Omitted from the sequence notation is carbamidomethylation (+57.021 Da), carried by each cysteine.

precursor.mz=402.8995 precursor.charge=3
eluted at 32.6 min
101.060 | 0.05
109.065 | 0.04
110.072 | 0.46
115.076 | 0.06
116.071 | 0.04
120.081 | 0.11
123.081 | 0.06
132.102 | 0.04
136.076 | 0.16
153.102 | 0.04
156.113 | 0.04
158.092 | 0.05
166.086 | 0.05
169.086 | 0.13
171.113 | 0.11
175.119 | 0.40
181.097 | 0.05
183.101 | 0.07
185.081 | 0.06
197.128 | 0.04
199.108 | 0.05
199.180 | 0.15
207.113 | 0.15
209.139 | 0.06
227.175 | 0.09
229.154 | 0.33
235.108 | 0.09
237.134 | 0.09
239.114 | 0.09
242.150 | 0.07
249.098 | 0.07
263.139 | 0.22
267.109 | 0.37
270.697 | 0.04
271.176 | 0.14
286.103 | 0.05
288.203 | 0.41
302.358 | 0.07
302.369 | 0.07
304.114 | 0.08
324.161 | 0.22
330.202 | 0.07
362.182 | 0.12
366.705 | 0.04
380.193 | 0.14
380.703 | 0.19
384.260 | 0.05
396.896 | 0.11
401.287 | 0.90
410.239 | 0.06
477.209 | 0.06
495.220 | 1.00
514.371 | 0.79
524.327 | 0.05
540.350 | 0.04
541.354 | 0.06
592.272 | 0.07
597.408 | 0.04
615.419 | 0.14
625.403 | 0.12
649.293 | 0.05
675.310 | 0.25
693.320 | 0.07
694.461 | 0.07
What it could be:
#1 HELDPTLLLR, high
Modifications: none; Formula: C54H91N15O16; Monoisotopic mass: 1205.6768 Da; Mass error: -0.1 ppm; Matched intensity: 66%; Cleavages seen: 8 of 9; Source protein: Type 4 coupling protein DotL (dotL, Q5ZYC6); Residues: 9-18; Species: Legionella pneumophila
Peak annotations: 495.220: b4+, 401.287: y3+, 514.371: y4+, 110.072: Imm-H, 288.203: y2+, 175.119: y1+, 267.109: b2+, 675.310: b6-H2O+, 199.180: int. LL-CO, 615.419: y5+, 271.176: y2-NH3+, 380.193: b3+, 362.182: b3-H2O+, 171.113: int. PT-CO, 396.896: parent-H2O+++, 239.114: a2+, 227.175: int. LL, 693.320: b6+, 592.272: b5+, 694.461: y6-H2O+, 249.098: b2-H2O+, 477.209: b4-H2O+, 158.092: y1-NH3+, 181.097: int. PT-H2O, 199.108: int. PT, 384.260: y3-NH3+, 597.408: y5-H2O+

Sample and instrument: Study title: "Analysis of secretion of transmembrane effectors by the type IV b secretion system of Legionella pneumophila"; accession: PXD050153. In terms of species, the sample is from Legionella pneumophila. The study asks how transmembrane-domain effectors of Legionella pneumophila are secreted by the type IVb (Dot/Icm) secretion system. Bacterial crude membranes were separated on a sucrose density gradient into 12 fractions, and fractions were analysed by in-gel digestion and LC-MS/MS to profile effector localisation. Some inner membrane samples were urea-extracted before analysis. The peptides result from digestion with trypsin. Instrument: Q Exactive, HCD.